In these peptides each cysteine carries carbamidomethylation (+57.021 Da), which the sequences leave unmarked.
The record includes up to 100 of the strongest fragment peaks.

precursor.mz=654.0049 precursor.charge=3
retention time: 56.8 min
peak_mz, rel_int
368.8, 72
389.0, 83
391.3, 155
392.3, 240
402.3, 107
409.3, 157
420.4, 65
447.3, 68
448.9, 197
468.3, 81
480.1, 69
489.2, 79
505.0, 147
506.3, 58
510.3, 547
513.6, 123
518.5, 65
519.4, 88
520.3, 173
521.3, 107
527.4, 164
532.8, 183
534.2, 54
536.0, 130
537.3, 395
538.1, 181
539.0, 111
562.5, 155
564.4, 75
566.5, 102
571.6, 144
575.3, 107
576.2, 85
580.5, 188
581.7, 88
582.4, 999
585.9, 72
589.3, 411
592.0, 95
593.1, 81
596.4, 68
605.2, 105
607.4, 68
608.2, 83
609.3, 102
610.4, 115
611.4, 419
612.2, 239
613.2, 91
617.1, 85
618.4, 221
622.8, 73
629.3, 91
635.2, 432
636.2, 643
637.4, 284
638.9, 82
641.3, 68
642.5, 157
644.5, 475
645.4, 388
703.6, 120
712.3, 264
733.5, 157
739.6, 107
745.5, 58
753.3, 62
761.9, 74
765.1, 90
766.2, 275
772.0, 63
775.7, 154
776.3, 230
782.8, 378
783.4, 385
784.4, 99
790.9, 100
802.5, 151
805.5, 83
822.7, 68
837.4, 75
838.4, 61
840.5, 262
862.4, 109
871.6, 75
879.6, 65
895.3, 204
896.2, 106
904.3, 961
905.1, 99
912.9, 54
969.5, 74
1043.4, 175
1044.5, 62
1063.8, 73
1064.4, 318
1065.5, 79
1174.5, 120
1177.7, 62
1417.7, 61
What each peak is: [(409.3, "y3 +QQK(+6)"), (537.3, "y4 +Q"), (783.4, "y6 +MD"), (448.9, "y7^2 +I"), (513.6, "y8^2 +E"), (871.6, "y15^2"), (733.5, "b7"), (468.3, "b9^2 +SD"), (1064.4, "b10 +E"), (532.8, "b10^2"), (1177.7, "b11 +I"), (589.3, "b11^2"), (712.3, "b13^2 +MD"), (776.3, "b14^2 +Q"), (840.5, "b15^2 +Q"), (904.3, "b16^2 +Q"), (391.3, "y3-H2O"), (519.4, "y4-H2O"), (520.3, "y4-NH3"), (580.5, "b11-H2O^2"), (392.3, "y6^2 or y3-NH3"), (538.1, "y4+i"), (784.4, "y6+i"), (1065.5, "b10+i")]
Candidate sequences:
1. SMIK(+6)PAVSDEIMDQQQK(+6) (very high)
Chemical formula: C69[13C]12H138N22O29S2
Observed mass: 1958.993 Da
Order not shown by the fragments: S1-M2, I3-V7, S8-D9, M12-D13

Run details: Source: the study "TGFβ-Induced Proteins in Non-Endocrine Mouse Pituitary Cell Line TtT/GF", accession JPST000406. Source organism: Mus musculus. Sample conditions: strain: TtT/GF; material: cultured cells; silac mix: vehicle (light) and SB431542 TGFβ receptor I inhibitor (heavy); fraction: fraction 5. Digest: trypsin. Source instrument: LTQ Orbitrap. The fragment scans are low resolution (about ±0.5 m/z).